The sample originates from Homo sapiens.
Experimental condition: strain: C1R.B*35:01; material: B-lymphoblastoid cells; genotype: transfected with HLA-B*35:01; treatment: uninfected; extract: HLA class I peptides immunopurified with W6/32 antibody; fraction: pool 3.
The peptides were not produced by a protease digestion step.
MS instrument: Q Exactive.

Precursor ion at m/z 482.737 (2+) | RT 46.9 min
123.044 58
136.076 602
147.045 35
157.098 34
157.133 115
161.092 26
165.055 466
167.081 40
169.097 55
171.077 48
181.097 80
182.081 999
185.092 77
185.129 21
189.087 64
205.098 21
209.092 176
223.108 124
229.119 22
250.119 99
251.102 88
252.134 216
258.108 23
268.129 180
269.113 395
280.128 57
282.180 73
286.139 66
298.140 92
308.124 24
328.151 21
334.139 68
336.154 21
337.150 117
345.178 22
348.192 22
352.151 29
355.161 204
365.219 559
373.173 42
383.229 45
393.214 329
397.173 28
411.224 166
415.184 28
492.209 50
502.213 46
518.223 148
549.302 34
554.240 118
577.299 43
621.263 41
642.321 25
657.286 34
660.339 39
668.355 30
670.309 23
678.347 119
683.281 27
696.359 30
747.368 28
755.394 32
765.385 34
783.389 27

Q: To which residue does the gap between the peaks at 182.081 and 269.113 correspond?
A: Subtraction gives 87.032, which matches the residue mass of serine (S) (87.032).

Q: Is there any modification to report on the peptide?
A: No, none.

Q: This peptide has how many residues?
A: Peptide length = 9 residues.

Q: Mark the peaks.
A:
182.081 → y1
269.113 → y2
298.140 → b3
411.224 → b4
696.359 → b7
783.389 → b8
251.102 → y2-H2O
352.151 → y3-H2O
209.092 → b2-H2O
280.128 → b3-H2O
393.214 → b4-H2O
577.299 → b6-H2O
678.347 → b7-H2O
765.385 → b8-H2O
383.229 → a4
755.394 → a8
157.098 → internal PS-CO
157.133 → internal AL-CO
161.092 → internal ST-CO
167.081 → internal PS-H2O
169.097 → internal PA
171.077 → internal ST-H2O
185.092 → internal PS
185.129 → internal AL
189.087 → internal ST
268.129 → internal PST-H2O
282.180 → internal PAL
286.139 → internal PST
373.173 → internal PSTS
136.076 → Imm-Y

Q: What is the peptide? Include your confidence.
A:
* EPALPSTSY [0.99]

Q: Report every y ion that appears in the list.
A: y1 and y2.

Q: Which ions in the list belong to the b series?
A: b3, b4, b7 and b8.

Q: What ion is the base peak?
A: The ion at m/z 182.081 is y1, corresponding to the last residue (Y), charge 1+.

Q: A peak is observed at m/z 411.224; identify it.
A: Ion b4 is the peak at m/z 411.224: the first 4 residues (EPAL), charge 1+.